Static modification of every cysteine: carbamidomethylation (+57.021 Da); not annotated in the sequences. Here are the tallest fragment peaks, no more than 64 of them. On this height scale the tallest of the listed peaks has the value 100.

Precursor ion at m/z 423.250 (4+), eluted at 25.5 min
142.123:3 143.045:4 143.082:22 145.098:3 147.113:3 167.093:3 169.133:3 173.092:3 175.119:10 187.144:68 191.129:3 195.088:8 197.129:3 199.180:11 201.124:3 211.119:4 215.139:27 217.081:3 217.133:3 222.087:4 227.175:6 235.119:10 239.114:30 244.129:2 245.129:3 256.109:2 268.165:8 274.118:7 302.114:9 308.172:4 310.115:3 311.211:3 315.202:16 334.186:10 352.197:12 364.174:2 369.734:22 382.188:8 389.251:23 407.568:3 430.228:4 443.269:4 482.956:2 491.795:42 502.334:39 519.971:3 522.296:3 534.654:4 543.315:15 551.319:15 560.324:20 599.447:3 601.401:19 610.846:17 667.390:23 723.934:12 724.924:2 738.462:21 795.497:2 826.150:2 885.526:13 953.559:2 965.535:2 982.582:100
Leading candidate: AATLITHPFHVITLR
Est. probability: 99%
Modified residues: none; Molecular formula: C79H128N22O19; Calculated mass: 1688.9726 Da; Bond coverage: 12 of 14; From protein: Mitochondrial carrier homolog 2 (MTCH2, Q9Y6C9); Location: 133-147; Neutral mass: 1688.971 Da
Fragment annotation:
142.123 3 ?
143.045 4 ?
143.082 22 b2
145.098 3 internal AT-28
147.113 3 ?
167.093 3 ?
169.133 3 ?
173.092 3 internal AT
175.119 10 y1
187.144 68 internal TL-28
191.129 3 ?
195.088 8 ?
197.129 3 internal TL-18
199.180 11 internal LI-28
201.124 3 ?
211.119 4 internal TH-28
215.139 27 internal TL
217.081 3 ?
217.133 3 internal PF-28
222.087 4 ?
227.175 6 internal LI
235.119 10 internal HP
239.114 30 internal TH
244.129 2 b3
245.129 3 internal PF
256.109 2 ?
268.165 8 ?
274.118 7 ?
302.114 9 ?
308.172 4 ?
310.115 3 ?
311.211 3 ?
315.202 16 ?
334.186 10 internal ITH-18
352.197 12 internal ITH
364.174 2 ?
369.734 22 y6^2
382.188 8 internal HPF
389.251 23 y3
407.568 3 y10^3
430.228 4 ?
443.269 4 y7^2
482.956 2 y12^3
491.795 42 y8^2
502.334 39 y4
519.971 3 ?
522.296 3 ?
534.654 4 ?
543.315 15 ?
551.319 15 y9-18^2
560.324 20 y9^2
599.447 3 ?
601.401 19 y5
610.846 17 y10^2
667.390 23 y11^2
723.934 12 y12^2
724.924 2 ?
738.462 21 y6
795.497 2 ?
826.150 2 ?
885.526 13 y7
953.559 2 ?
965.535 2 ?
982.582 100 y8

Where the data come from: The sample analysed here came from Homo sapiens. Sample conditions: run type: fraction series; strain: Hep3B; material: cells; health: hepatocellular carcinoma; method: Q Exactive, data-dependent LC-MS/MS; fraction: fraction 21. These are HCD spectra.